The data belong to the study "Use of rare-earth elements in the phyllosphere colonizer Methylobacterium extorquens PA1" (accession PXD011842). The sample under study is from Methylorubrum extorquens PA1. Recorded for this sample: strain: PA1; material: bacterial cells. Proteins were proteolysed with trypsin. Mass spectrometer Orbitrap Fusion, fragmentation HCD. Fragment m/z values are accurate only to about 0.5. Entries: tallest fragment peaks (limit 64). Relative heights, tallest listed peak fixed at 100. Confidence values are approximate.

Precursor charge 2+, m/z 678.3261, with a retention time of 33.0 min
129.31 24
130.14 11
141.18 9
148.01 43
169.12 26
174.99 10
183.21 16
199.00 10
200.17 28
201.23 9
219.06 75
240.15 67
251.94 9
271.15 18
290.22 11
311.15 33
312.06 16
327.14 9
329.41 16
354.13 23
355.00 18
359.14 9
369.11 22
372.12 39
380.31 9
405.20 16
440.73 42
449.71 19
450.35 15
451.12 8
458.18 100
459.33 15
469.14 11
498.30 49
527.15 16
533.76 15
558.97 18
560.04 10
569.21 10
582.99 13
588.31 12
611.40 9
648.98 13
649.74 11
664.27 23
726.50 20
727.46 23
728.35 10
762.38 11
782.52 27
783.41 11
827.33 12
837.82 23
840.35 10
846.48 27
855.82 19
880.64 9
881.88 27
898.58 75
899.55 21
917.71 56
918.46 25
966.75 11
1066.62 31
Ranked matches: unidentified
Precursor neutral mass: 1354.638 Da